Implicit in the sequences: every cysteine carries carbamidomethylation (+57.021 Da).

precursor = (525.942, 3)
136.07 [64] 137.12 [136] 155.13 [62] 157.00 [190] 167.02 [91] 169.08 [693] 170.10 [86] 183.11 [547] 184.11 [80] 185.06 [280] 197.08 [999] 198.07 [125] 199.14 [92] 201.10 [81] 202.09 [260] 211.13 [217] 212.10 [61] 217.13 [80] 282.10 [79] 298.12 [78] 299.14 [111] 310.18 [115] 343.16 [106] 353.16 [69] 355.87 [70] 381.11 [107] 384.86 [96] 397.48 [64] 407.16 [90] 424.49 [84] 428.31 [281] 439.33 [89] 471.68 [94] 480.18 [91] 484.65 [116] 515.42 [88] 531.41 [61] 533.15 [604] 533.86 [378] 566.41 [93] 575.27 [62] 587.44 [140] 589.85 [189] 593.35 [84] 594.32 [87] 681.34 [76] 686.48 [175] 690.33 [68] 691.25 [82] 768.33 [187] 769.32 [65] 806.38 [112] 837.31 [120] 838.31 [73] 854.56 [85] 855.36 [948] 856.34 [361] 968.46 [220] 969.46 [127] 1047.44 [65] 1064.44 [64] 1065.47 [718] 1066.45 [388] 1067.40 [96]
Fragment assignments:
  167.02 y1-H2O+
  185.06 y1+
  202.09 b2+
  282.10 b3-NH3+
  298.12 y5++
  299.14 b3+
  343.16 y3+
  355.87 y10+++
  381.11 b4-NH3+
  384.86 y7++
  428.31 y8++
  439.33 b9-H2O++
  480.18 y4+
  484.65 y9++
  533.15 y10++
  589.85 y11++
  594.32 y5+
  681.34 y6+
  768.33 y7+
  769.32 y7+ isotope
  837.31 y8-H2O+
  855.36 y8+
  856.34 y8+ isotope
  968.46 y9+
  969.46 y9+ isotope
  1047.44 y10-H2O+
  1065.47 y10+
  1066.45 y10+ isotope
Possible sequences:
1. SNPVIPISSSNHSAR(+10) (prob. 99%)
Theoretical neutral mass: 1574.8040 Da
Explained intensity: 51%
Taxon: Homo sapiens
Order taken from the database: S1-N2, S13-A14

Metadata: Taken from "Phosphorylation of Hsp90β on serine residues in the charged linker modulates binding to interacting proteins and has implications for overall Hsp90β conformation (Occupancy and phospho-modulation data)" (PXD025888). The sample analysed here came from Homo sapiens. Acquired on Orbitrap Fusion. Fragments were measured at unit resolution, so match them within 0.5 m/z.